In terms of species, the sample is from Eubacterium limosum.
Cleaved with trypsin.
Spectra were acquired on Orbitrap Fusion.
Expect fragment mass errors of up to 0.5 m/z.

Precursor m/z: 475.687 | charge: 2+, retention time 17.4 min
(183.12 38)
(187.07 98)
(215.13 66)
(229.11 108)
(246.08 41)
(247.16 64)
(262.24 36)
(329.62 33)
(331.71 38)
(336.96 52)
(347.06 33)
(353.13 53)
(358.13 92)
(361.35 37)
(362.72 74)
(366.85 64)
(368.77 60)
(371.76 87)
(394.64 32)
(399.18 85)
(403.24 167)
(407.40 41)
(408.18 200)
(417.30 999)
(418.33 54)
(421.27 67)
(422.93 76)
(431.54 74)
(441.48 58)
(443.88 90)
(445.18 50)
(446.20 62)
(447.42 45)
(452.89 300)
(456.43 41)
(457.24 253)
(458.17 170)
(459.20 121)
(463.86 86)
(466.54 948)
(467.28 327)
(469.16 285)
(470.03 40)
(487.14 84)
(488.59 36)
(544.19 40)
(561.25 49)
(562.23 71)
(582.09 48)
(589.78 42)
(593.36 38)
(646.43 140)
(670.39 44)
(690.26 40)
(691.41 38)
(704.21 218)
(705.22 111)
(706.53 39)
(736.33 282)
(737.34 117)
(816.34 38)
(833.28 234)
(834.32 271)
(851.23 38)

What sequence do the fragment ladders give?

Neutral mass 949.359 Da (precursor m/z 475.687, 2+).

b series read N-terminus first; origin at a proton (1.007):
b ion 358.13: +357.12 = residues not identified by this step
b ion 487.14: +129.01 = E
b ion 544.19: +57.05 = G
b ion 704.21: +160.02 = C(+57.02)
b ion 833.28: +129.07 = E
Gap between the last b ion and the whole peptide (MH+, less water): 99.08 = V

Together the steps give [357.12]EGC(+57.02)EV, with each open stretch written as its mass.

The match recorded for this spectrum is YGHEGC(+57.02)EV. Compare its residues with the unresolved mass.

YGH accounts for the 357.12 gap (calc. 357.144).
Its calculated mass is 949.360 Da, and the precursor gives 949.359.

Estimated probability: 99%
Annotated peaks: y(2)-H2O (229.11), y(2) (247.16), b(3) (358.13), b(7)++ (417.30), y(4)-H2O (446.20), p-H2O++ (466.54), b(4)-H2O (469.16), b(4)-H2O M+1 (470.03), b(4) (487.14), b(5) (544.19), b(6) (704.21), b(6) M+1 (705.22), b(7) (833.28)